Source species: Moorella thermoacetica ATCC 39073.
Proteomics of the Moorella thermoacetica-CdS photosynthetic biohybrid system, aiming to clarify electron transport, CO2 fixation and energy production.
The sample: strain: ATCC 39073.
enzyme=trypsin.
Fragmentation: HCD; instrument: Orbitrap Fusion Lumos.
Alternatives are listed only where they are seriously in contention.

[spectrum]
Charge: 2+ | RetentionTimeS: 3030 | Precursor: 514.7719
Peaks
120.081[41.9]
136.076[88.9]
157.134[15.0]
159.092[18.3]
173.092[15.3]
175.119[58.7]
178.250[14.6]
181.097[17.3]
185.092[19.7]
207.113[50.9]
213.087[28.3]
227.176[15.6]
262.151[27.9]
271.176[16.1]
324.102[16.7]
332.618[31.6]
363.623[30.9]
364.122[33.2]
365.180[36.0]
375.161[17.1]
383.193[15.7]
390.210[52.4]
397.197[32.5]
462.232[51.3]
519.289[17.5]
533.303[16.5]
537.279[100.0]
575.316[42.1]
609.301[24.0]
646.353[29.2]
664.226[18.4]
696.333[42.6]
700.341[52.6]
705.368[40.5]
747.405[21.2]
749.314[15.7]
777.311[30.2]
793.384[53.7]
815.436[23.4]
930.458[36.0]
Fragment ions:
ion	m/z
y1 +R	175.119
y4 +TGE	462.232
y5 +I	575.316
y6 +A	646.353
y7 +T	747.405
b4	383.193
b4-H2O	365.180
Putative peptide: (-17.03)-QAVTAITGER
Est. probability: 99%
Elemental formula: C43H73N13O16
Theoretical neutral mass: 1027.5298 Da
Explained intensity: 19%
Bonds covered: 5 of 9
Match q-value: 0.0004
Precursor neutral mass: 1027.529 Da
Residues whose order the peaks leave open: Q1-V3, T7-E9